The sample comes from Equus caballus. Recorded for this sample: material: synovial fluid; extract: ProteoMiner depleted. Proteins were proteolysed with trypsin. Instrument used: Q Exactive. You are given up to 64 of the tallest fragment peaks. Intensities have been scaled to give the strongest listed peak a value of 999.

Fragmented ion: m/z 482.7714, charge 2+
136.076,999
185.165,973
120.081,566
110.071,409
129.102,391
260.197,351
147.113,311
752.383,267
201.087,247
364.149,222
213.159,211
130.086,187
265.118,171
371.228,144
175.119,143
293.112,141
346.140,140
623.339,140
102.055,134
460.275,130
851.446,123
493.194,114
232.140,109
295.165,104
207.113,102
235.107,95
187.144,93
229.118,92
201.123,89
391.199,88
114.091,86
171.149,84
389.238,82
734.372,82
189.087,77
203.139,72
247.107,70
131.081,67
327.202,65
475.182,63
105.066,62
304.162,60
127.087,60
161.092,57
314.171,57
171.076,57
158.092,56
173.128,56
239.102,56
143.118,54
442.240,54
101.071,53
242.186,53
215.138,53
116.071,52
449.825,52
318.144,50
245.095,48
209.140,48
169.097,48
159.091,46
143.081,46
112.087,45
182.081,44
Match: IVEYAELK
Confidence: 99%
Theoretical neutral mass: 963.5277 Da | Precursor mass error: +0.6 ppm | Matched intensity: 65% | Cleavages seen: 7 of 7 | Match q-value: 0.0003 | Observed mass: 963.528 Da | Peptide ends: one end was not made by the enzyme
Peak assignments:
102.06 E immonium
129.10 y1-H2O
130.09 y1-NH3
136.08 Y immonium
147.11 y1
185.17 a2
201.09 internal AE
201.12 internal VE-CO
207.11 internal YA-CO
213.16 b2
229.12 internal VE
235.11 internal YA
242.19 y2-H2O
260.20 y2
265.12 internal EY-CO
293.11 internal EY
314.17 internal AEL
346.14 internal EYA-H2O
364.15 internal EYA
371.23 y3-H2O
389.24 y3
460.28 y4
493.19 internal EYAE
623.34 y5
734.37 y6-H2O
752.38 y6
851.45 y7